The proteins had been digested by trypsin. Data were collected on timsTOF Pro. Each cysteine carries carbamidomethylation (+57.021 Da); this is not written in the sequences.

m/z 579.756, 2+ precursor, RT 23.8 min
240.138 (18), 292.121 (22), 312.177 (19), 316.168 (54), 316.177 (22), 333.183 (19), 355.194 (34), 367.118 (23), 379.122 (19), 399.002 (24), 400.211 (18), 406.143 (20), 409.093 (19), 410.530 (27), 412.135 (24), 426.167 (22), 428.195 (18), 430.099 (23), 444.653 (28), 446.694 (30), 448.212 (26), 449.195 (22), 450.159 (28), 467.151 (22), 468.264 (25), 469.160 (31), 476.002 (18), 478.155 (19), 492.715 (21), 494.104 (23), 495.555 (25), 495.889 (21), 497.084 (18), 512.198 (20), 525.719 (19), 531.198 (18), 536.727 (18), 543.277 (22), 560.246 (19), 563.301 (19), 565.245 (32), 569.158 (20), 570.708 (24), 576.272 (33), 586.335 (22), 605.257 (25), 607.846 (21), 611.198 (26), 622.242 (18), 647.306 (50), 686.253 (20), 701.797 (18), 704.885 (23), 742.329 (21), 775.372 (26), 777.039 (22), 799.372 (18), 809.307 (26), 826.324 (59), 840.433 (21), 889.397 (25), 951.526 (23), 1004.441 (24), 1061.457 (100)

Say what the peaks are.
ion	m/z
y2	333.183
y3	448.212
y4	576.272
y5	647.306
y6	775.372
y7	889.397
y8	1004.441
y9	1061.457
b5	512.198
b8	826.324
y2-17	316.168
b4-17	367.118
b6-18	565.245
b8-17	809.307

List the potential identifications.
- PGDNQAQDWK: 99%

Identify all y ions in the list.
y2, y3, y4, y5, y6, y7, y8 and y9.

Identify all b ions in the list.
b5 and b8.

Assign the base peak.
m/z 1061.457 is labelled y9, which refers to the last 9 residues (GDNQAQDWK), charge 1+.